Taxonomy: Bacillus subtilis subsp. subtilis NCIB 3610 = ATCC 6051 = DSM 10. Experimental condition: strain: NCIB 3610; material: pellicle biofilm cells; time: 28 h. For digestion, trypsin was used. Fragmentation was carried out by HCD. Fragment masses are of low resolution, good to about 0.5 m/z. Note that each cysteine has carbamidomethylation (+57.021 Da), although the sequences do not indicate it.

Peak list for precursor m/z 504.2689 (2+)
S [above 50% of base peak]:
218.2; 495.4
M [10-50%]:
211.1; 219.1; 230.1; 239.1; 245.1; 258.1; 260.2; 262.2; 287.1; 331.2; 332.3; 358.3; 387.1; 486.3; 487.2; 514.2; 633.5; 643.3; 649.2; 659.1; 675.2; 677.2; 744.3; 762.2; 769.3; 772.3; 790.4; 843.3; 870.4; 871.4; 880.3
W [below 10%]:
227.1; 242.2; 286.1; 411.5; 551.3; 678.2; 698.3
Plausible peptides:
#1 HTAFGYLAK (confident)
Modifications: none
Error: -0.4 ppm
Explained intensity: 60%
Source protein: High-affinity zinc uptake system protein ZnuA (znuA, O34966)
Protein positions: 212-220
Species: Bacillus subtilis
Peptide ends: one end was not made by the enzyme
Fragment ions:
ion	m/z
y2	218.2
y3	331.2
y5	551.3
y6	698.3
y7	769.3
y8	870.4
b2	239.1
b5	514.2
b6	677.2
b7	790.4
b7-H2O	772.3
b8-H2O	843.3
a2	211.1
a5	486.3
p-H2O(2+)	495.4
b6+i	678.2
y8+i	871.4